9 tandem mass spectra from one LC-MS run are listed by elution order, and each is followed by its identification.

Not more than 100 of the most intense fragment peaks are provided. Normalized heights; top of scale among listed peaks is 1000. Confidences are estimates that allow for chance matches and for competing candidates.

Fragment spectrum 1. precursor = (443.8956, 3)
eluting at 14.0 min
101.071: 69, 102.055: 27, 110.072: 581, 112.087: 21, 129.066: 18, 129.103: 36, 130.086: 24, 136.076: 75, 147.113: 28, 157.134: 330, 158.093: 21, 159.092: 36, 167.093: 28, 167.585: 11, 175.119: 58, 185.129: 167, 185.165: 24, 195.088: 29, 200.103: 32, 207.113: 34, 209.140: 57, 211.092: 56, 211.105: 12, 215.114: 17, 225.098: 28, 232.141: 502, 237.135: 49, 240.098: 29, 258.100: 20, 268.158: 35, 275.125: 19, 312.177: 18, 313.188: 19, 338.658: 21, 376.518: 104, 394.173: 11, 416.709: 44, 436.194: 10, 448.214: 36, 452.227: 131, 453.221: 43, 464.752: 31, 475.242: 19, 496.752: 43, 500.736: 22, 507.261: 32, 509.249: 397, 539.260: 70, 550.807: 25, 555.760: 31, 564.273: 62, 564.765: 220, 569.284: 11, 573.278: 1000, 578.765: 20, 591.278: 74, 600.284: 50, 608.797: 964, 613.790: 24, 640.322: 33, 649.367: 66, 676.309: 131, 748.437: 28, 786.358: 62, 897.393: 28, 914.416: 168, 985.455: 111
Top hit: LAQNARPMTDGR (prob. 99%)
Assigned peaks: 175.119 is y1; 232.141 is y2; 448.214 is y4; 676.309 is y6; 338.658 is y6++; 416.709 is y7++; 452.227 is y8++; 509.249 is y9++; 573.278 is y10++; 608.797 is y11++; 185.129 is b2; 313.188 is b3; 158.093 is y1-NH3; 215.114 is y2-NH3; 500.736 is y9-NH3++; 564.273 is y10-H2O++; 564.765 is y10-NH3++; 600.284 is y11-NH3++; 569.284 is b11-H2O++; 157.134 is a2; 200.103 is int(AQ); 101.071 is Imm-Q; 112.087 is Imm-R-NH3

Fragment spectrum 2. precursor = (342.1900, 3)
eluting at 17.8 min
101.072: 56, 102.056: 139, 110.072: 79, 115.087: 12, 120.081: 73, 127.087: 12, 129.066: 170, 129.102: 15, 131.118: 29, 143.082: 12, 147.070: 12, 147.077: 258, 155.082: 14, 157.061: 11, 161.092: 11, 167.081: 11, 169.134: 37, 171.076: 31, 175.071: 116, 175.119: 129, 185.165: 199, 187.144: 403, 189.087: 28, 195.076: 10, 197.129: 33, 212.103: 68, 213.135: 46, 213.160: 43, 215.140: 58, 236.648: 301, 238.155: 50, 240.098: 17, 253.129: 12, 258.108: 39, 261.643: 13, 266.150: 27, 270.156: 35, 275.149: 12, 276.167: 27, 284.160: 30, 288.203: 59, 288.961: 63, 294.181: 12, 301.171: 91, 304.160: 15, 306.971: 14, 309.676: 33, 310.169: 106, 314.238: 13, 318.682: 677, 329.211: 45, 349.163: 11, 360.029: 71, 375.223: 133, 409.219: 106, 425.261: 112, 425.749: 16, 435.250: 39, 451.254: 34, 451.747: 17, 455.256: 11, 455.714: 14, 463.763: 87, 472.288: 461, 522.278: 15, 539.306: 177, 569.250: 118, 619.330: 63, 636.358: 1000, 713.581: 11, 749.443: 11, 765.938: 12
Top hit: SSTLPNHLR (prob. 99%)
Assigned peaks: 175.119 is y1; 288.203 is y2; 425.261 is y3; 213.135 is y3++; 539.306 is y4; 270.156 is y4++; 636.358 is y5; 318.682 is y5++; 749.443 is y6; 375.223 is y6++; 425.749 is y7++; 175.071 is b2; 522.278 is y4-NH3; 261.643 is y4-NH3++; 619.330 is y5-NH3; 310.169 is y5-NH3++; 157.061 is b2-H2O; 258.108 is b3-H2O; 147.077 is a2; 161.092 is int(ST-CO); 171.076 is int(ST-H2O); 187.144 is int(TL-CO); 189.087 is int(ST); 197.129 is int(TL-H2O); 212.103 is int(PN); 215.140 is int(TL); 349.163 is int(PNH); 110.072 is Imm-H

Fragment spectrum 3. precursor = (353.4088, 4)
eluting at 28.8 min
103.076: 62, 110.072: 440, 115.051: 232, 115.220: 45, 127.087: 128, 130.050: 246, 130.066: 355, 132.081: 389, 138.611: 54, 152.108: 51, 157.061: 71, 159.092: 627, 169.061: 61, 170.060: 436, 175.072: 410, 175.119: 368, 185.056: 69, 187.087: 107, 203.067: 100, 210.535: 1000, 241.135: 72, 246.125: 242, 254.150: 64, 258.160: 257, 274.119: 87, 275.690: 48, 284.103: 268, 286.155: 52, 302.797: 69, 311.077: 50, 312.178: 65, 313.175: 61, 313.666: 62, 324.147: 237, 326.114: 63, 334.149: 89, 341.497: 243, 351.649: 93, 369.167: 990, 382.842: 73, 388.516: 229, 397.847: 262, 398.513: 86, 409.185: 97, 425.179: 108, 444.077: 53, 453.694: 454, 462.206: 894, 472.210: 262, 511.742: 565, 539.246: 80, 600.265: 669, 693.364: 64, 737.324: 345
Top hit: DSWVWHQC[Carbamidomethyl]HR (prob. 99%)
Assigned peaks: 175.119 is y1; 312.178 is y2; 472.210 is y3; 600.265 is y4; 737.324 is y5; 369.167 is y5++; 462.206 is y6++; 511.742 is y7++; 341.497 is y7+++; 203.067 is b2; 453.694 is y6-NH3++; 185.056 is b2-H2O; 175.072 is a2; 246.125 is int(SW-CO); 258.160 is int(WV-CO); 274.119 is int(SW); 286.155 is int(WV); 324.147 is int(WH); 110.072 is Imm-H; 159.092 is Imm-W

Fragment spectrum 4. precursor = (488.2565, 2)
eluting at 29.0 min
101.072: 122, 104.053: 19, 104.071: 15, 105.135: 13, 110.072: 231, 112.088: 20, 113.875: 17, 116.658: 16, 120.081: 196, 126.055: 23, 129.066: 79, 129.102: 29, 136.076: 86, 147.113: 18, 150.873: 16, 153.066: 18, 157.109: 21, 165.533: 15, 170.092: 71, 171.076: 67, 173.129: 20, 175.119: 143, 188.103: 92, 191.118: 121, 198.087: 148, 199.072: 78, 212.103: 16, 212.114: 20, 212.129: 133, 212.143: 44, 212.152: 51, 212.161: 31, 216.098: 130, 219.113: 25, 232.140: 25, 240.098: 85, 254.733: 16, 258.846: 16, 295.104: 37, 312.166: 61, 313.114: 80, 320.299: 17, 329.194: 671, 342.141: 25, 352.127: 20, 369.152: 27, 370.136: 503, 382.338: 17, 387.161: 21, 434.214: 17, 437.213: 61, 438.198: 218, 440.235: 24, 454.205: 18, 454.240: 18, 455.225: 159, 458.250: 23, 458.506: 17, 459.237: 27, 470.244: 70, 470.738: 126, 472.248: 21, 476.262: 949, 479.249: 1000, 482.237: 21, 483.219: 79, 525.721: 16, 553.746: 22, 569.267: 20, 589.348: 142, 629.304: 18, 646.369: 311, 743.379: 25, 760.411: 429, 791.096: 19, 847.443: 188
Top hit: QSNGIFPGR (prob. 99%)
Assigned peaks: 175.119 is y1; 232.140 is y2; 329.194 is y3; 476.262 is y4; 589.348 is y5; 646.369 is y6; 760.411 is y7; 847.443 is y8; 216.098 is b2; 387.161 is b4; 157.109 is y1-H2O; 312.166 is y3-NH3; 458.250 is y4-H2O; 459.237 is y4-NH3; 743.379 is y7-NH3; 198.087 is b2-H2O; 199.072 is b2-NH3; 313.114 is b3-NH3; 369.152 is b4-H2O; 370.136 is b4-NH3; 482.237 is b5-H2O; 483.219 is b5-NH3; 629.304 is b6-H2O; 101.072 is a1; 188.103 is a2; 479.249 is prec-H2O++; 112.088 is Imm-R-NH3; 120.081 is Imm-F

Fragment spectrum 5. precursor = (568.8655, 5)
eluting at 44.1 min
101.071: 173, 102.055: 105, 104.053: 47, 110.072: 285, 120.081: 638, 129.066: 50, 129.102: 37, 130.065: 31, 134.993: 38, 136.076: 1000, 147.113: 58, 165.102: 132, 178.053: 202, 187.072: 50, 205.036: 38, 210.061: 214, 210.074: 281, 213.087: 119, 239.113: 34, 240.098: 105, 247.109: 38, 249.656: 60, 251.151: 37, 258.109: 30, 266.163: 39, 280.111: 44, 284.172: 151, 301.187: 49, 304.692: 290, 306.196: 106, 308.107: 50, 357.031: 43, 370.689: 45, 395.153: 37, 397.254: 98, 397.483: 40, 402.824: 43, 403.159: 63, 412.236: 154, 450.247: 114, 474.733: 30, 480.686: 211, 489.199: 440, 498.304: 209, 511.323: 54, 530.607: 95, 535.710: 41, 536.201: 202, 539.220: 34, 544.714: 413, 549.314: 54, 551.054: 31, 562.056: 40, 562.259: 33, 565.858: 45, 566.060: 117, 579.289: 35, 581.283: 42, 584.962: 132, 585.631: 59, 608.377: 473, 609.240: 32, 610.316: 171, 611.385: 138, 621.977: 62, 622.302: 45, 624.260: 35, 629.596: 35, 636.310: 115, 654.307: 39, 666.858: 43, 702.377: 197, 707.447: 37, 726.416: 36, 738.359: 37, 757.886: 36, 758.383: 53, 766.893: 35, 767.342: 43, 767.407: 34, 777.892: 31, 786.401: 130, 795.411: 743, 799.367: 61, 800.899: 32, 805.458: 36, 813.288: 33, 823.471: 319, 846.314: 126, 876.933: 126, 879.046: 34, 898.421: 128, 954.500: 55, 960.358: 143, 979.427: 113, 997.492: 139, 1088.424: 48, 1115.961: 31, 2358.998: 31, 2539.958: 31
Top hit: FC[Carbamidomethyl]THNEGNQYGEAIHQMPDLTLHK (prob. 99%)
Assigned peaks: 147.113 is y1; 284.172 is y2; 397.254 is y3; 498.304 is y4; 249.656 is y4++; 611.385 is y5; 306.196 is y5++; 726.416 is y6; 823.471 is y7; 412.236 is y7++; 954.500 is y8; 610.316 is y10++; 666.858 is y11++; 702.377 is y12++; 766.893 is y13++; 795.411 is y14++; 530.607 is y14+++; 876.933 is y15++; 584.962 is y15+++; 898.421 is y23+++; 308.107 is b2; 395.153 is b6++; 846.314 is b7; 960.358 is b8; 480.686 is b8++; 1088.424 is b9; 544.714 is b9++; 629.596 is b16+++; 129.102 is y1-H2O; 266.163 is y2-H2O; 805.458 is y7-H2O; 757.886 is y13-H2O++; 758.383 is y13-NH3++; 786.401 is y14-H2O++; 535.710 is b9-H2O++; 536.201 is b9-NH3++; 280.111 is a2; 187.072 is int(EG); 213.087 is int(PD); 239.113 is int(TH); 240.098 is int(GEA-H2O); 251.151 is int(IH); 258.109 is int(GEA); 450.247 is int(AIHQ); 101.071 is Imm-Q; 102.055 is Imm-E; 104.053 is Imm-M; 110.072 is Imm-H; 120.081 is Imm-F; 136.076 is Imm-Y

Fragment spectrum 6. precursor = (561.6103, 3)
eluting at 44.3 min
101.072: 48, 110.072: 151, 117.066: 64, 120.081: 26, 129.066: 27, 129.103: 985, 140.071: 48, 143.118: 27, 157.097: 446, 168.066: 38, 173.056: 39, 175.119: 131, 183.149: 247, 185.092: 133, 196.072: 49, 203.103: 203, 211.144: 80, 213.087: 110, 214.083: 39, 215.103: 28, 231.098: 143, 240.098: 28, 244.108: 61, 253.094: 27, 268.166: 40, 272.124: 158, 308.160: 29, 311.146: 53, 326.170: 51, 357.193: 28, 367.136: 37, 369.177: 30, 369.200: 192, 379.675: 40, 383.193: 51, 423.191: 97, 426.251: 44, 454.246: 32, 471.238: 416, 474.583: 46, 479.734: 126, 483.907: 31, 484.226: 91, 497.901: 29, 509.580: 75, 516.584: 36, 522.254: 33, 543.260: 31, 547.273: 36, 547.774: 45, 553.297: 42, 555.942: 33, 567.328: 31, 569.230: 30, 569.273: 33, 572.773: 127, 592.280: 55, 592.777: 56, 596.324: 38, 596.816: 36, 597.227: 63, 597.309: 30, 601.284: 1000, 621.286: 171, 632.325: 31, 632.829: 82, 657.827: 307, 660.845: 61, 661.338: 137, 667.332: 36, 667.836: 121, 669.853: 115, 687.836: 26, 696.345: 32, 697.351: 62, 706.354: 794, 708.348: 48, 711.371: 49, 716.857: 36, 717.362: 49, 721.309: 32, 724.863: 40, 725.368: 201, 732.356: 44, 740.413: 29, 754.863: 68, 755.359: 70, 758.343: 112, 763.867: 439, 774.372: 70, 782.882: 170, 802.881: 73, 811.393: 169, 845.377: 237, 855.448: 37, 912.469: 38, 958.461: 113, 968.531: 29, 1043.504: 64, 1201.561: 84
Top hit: GVDPIGWISHHDGHR (prob. 99%)
Assigned peaks: 175.119 is y1; 369.200 is y3; 484.226 is y4; 621.286 is y5; 311.146 is y5++; 758.343 is y6; 379.675 is y6++; 845.377 is y7; 423.191 is y7++; 958.461 is y8; 479.734 is y8++; 572.773 is y9++; 1201.561 is y10; 601.284 is y10++; 706.354 is y12++; 471.238 is y12+++; 763.867 is y13++; 509.580 is y13+++; 157.097 is b2; 272.124 is b3; 369.177 is b4; 725.368 is b7; 754.863 is b14++; 592.280 is y10-H2O++; 592.777 is y10-NH3++; 697.351 is y12-H2O++; 755.359 is y13-NH3++; 129.103 is a2; 173.056 is int(DG); 183.149 is int(PI-CO); 185.092 is int(DP-CO); 211.144 is int(PI); 213.087 is int(DP); 215.103 is int(VD); 244.108 is int(GW); 253.094 is int(HD); 268.166 is int(PIG); 326.170 is int(DPI); 357.193 is int(IGW); 383.193 is int(DPIG); 454.246 is int(PIGW); 567.328 is int(PIGWI); 110.072 is Imm-H

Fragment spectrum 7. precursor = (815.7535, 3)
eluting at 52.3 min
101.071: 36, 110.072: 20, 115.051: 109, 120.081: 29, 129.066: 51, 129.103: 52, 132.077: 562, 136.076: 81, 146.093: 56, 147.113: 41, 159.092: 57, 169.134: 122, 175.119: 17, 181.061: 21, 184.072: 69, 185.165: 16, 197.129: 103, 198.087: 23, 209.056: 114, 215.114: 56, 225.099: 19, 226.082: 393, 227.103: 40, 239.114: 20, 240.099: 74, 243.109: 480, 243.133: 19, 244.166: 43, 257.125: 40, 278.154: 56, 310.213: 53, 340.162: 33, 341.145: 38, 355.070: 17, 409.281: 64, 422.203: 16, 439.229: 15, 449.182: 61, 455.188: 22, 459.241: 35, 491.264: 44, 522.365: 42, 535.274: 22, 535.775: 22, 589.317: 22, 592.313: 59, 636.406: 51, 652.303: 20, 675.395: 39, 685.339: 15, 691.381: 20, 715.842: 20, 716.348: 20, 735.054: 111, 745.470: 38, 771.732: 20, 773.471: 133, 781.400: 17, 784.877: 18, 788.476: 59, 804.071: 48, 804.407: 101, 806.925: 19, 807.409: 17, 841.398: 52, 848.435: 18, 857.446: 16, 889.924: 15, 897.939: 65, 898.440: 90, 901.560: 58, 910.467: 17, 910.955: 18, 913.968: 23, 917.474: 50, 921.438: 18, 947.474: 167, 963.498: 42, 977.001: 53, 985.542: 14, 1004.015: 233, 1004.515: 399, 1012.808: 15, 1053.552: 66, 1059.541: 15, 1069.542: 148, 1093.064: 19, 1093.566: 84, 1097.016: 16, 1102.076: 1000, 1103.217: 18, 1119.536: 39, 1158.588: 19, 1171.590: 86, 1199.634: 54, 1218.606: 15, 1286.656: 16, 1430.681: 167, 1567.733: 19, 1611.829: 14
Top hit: NQPVIVLNHPDVDSPEVTNVMK (prob. 99%)
Assigned peaks: 147.113 is y1; 278.154 is y2; 491.264 is y4; 592.313 is y5; 691.381 is y6; 917.474 is y8; 459.241 is y8++; 1004.515 is y9; 1119.536 is y10; 1218.606 is y11; 1430.681 is y13; 715.842 is y13++; 1567.733 is y14; 841.398 is y15++; 897.939 is y16++; 947.474 is y17++; 1004.015 is y18++; 1053.552 is y19++; 1102.076 is y20++; 735.054 is y20+++; 243.109 is b2; 340.162 is b3; 439.229 is b4; 129.103 is y1-H2O; 1093.064 is y20-H2O++; 1093.566 is y20-NH3++; 225.099 is b2-H2O; 226.082 is b2-NH3; 422.203 is b4-NH3; 804.407 is b15-H2O++; 215.114 is a2; 169.134 is int(PV-CO); 197.129 is int(PV); 227.103 is int(PE); 310.213 is int(PVI); 409.281 is int(PVIV); 522.365 is int(PVIVL); 636.406 is int(PVIVLN); 101.071 is Imm-Q; 110.072 is Imm-H; 716.348 is y13++ isotope; 898.440 is y16++ isotope

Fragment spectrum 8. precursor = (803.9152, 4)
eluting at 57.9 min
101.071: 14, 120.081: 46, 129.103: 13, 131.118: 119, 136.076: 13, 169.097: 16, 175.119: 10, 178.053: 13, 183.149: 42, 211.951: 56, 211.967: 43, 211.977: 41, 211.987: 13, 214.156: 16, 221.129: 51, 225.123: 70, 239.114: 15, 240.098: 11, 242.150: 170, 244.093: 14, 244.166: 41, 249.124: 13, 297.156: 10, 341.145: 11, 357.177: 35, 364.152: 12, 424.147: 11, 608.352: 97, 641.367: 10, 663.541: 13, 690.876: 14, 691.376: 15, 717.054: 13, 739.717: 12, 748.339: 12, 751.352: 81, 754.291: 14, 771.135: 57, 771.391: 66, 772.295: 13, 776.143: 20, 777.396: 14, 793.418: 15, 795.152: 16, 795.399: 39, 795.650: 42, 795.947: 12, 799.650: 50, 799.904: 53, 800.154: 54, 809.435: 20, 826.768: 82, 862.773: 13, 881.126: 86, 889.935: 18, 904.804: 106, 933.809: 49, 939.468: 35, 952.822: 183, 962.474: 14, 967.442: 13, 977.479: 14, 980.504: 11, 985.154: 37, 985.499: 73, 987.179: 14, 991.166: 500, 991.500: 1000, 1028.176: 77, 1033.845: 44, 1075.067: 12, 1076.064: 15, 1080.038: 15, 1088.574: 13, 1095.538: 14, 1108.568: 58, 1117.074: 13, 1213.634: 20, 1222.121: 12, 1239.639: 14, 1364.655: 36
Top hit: LQDGSAYTIDWSREPLPGLTREPVAESPK (prob. 90%)
Assigned peaks: 244.166 is y2; 690.876 is y13++; 795.947 is y15++; 1075.067 is y19++; 717.054 is y19+++; 1239.639 is y22++; 826.768 is y22+++; 881.126 is y23+++; 904.804 is y24+++; 933.809 is y25+++; 952.822 is y26+++; 991.166 is y27+++; 1033.845 is y28+++; 242.150 is b2; 357.177 is b3; 129.103 is y1-H2O; 225.123 is b2-NH3; 214.156 is a2; 799.650 is prec-NH3++++; 101.071 is Imm-Q; 136.076 is Imm-Y; 691.376 is y13++ isotope; 799.904 is prec-NH3++++ isotope; 800.154 is prec-NH3++++ 2nd isotope; 991.500 is y27+++ isotope

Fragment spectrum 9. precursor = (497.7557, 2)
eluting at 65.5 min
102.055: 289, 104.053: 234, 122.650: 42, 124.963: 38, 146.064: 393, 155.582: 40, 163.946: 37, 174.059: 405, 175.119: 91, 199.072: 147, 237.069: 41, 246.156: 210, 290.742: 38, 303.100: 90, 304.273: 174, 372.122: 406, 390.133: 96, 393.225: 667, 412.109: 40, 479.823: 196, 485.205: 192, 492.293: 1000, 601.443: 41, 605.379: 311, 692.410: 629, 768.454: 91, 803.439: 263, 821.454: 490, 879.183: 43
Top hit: [Acetyl]-MESLVFAR (prob. 99%)
Assigned peaks: 175.119 is y1; 246.156 is y2; 393.225 is y3; 492.293 is y4; 605.379 is y5; 692.410 is y6; 821.454 is y7; 174.059 is b1; 303.100 is b2; 390.133 is b3; 803.439 is y7-H2O; 372.122 is b3-H2O; 485.205 is b4-H2O; 146.064 is a1; 102.055 is Imm-E; 104.053 is Imm-M

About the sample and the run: The sample was taken from Homo sapiens. Conditions of this sample: strain: U2OS; material: cells; method: Q Exactive HF; fraction: F4. The proteins underwent trypsin digestion. Ions fragmented via HCD.